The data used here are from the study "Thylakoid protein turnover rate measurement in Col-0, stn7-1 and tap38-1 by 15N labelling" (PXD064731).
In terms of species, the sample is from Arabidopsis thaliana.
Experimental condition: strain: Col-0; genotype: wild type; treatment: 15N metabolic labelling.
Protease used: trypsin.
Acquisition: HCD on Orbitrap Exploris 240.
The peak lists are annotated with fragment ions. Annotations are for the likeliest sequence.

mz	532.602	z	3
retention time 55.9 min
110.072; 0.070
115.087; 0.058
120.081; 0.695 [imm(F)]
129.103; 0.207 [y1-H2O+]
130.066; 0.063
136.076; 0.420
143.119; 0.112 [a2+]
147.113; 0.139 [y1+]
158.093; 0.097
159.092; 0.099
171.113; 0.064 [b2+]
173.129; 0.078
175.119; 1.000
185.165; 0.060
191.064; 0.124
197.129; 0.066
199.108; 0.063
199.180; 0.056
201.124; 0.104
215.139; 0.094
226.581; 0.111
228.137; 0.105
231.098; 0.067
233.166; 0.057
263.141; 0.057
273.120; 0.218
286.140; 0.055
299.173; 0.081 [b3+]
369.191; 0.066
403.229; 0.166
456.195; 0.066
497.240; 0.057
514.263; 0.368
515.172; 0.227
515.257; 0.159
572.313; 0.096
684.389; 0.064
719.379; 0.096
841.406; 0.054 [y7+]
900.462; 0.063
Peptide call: LGQMVPEFEEAAFK - fairly high
Mods: none; Calculated mass: 1594.7701 Da; Matched intensity: 23%; Bond coverage: 4 of 13; Precursor neutral mass: 1594.784 Da